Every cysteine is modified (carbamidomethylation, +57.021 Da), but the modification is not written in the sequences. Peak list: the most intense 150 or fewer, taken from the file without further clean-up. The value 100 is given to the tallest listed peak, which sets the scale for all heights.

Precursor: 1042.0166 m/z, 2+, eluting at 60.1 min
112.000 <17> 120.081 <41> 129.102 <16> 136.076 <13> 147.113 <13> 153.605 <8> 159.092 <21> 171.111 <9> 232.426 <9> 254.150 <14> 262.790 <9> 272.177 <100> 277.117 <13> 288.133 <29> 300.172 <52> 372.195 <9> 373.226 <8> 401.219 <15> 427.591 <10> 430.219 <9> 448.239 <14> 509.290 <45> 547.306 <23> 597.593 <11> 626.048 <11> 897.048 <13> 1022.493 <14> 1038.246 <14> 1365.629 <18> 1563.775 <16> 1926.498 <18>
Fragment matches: 147.113 y1, 448.239 y4, 547.306 y5, 1022.493 y9, 1365.629 y13, 300.172 b2, 129.102 y1-H2O, 272.177 a2, 171.111 IG internal, 120.081 Imm-F, 159.092 Imm-W
Candidate: WLFGTIGANTSCVEVETAK
Posterior probability: 90%
Modifications: only the fixed ones
Intensity explained: 53%
Cleavages seen: 6 of 18
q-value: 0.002
Protein match: Metallo-beta-lactamase (TPE_1547, S5ZN75)
Precursor neutral mass: 2082.019 Da

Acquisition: Sample details: organism: Treponema pedis; material: cell pellet. The protein sample was treated with trypsin for digestion. Spectra from Q Exactive.